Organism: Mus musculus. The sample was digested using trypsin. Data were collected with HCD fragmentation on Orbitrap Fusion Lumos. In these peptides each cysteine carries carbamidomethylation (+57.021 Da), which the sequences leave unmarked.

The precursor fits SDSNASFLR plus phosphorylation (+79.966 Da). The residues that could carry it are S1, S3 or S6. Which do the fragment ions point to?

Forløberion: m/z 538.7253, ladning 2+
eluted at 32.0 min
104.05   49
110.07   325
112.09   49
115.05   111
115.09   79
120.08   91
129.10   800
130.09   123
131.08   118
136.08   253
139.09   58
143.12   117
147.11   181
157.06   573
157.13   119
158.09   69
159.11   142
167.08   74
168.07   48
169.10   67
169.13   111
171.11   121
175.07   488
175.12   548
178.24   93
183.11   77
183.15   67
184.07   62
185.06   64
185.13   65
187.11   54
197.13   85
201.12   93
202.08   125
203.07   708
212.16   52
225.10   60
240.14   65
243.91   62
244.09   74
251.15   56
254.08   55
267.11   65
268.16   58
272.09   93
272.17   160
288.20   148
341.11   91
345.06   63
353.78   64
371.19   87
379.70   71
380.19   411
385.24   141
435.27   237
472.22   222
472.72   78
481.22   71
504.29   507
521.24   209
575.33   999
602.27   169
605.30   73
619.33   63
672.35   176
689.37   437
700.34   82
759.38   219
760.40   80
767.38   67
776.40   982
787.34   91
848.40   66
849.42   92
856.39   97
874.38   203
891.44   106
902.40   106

The location is S6: SDSNAS(+79.97)FLR. The site that agrees with y4 at 602.27 and y6 at 787.34 is S6 and not S3. The site that agrees with b2 at 203.07, y4 at 602.27 and y7 at 874.38 is S6 and not S1.

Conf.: 99%
Explained peaks:
mz,ion
112.09,Imm-R-17
120.08,Imm-F
158.09,y1-17
175.07,a2
175.12,y1
184.07,SN-18 internal
185.06,b2-18
202.08,SN internal
203.07,b2
272.09,b3-18
288.20,y2
435.27,y3
504.29,y4-98
575.33,y5-98
602.27,y4
689.37,y6-98
776.40,y7-98
787.34,y6
874.38,y7
891.44,y8-98